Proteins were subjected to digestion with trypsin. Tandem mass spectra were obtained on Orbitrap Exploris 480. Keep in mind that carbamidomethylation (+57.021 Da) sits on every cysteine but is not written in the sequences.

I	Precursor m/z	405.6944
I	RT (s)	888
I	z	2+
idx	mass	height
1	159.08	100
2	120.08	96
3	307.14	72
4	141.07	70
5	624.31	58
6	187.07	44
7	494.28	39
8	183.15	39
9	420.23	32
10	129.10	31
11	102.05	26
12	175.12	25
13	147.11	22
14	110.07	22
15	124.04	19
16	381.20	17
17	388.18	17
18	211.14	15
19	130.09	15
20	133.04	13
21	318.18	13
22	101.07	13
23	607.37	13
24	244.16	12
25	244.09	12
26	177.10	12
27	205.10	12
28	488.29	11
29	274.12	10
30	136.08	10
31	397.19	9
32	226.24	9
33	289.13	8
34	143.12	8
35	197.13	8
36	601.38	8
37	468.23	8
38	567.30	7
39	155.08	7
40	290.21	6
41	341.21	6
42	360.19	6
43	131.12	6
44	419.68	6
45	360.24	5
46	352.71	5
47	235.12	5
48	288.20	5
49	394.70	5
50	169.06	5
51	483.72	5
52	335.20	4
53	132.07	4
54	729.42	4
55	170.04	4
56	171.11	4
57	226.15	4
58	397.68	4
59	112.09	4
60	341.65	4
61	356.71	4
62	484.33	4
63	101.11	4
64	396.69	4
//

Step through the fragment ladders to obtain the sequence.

The precursor appears at m/z 405.6944 with charge 2+; its neutral mass is 809.374 Da.

Series: y; read from: C-terminus; start: water plus a proton (19.018):
y1 147.11: +128.09 = K
y2 307.14: +160.03 = C(+57.02)
y3 420.23: +113.09 = L/I
y4 567.30: +147.07 = F
y5 624.31: +57.01 = G
Taking the last y ion from MH+ leaves 186.07 = tentatively W, or A + D, or E + G, order unknown

b series, read from the N-terminus, starting from a proton (1.007):
b? 187.07: +186.06 = tentatively W, or A + D, or E + G, order unknown
b? 244.09: +57.02 = G

These steps get as far as <186.06>GFLCK, leaving the gaps open. L stands for leucine or isoleucine, which have the same mass.

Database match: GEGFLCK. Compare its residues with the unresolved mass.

Gap 186.06 -> GE (186.064)
Peptide mass: 809.374 Da (calculated).

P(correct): 99%
What each peak is: {"a2": 159.08, "Imm-F": 120.08, "y2": 307.14, "y5": 624.31, "b2": 187.07, "y3": 420.23, "y1-H2O": 129.10, "Imm-E": 102.05, "y1": 147.11, "y1-NH3": 130.09, "Imm-C(cam)": 133.04, "internal GFL": 318.18, "b3": 244.09, "internal GF-CO": 177.10, "internal GF": 205.10, "internal LC": 274.12, "precursor-NH3++": 397.19, "y2-H2O": 289.13, "y4": 567.30, "b2-H2O": 169.06, "Imm-K": 101.11, "precursor-H2O++": 396.69}